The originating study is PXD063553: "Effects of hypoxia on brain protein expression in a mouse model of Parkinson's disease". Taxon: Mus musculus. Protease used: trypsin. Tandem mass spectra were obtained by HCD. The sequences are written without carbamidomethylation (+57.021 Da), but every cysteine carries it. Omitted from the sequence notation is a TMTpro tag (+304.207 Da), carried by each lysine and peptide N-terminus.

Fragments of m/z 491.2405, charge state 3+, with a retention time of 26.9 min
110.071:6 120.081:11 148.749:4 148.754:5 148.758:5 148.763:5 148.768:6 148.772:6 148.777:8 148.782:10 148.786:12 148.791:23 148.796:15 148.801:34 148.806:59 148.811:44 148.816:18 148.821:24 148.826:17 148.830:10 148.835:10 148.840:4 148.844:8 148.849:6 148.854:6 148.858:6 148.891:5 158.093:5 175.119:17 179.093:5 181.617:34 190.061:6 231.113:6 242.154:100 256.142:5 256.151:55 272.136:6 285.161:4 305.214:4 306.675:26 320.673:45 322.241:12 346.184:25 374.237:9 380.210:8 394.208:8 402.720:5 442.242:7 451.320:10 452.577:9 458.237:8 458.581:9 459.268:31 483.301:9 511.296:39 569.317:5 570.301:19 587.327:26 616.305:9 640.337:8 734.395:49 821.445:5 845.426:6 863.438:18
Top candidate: S[Phospho]HEFQLGNR - secure
Mods: phosphorylation on S1; Monoisotopic mass: 1470.6941 Da; Bond coverage: 6 of 8; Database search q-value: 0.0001; Protein's organism: Mus musculus; Precursor neutral mass: 1470.700 Da
Fragment assignments: 110.071 imm. H, 120.081 imm. F, 158.093 y1-NH3+, 175.119 y1+, 256.151 b2-H3PO4++, 272.136 y2-NH3+, 305.214 whole tag, 320.673 b3-H3PO4++, 346.184 y3+, 394.208 b4-H3PO4++, 442.242 y4-NH3+, 458.237 b5-H3PO4++, 458.581 prec-H3PO4+++, 459.268 y4+, 511.296 b2-H3PO4+, 570.301 y5-NH3+, 587.327 y5+, 640.337 b3-H3PO4+, 734.395 y6+, 845.426 y7-H2O+, 863.438 y7+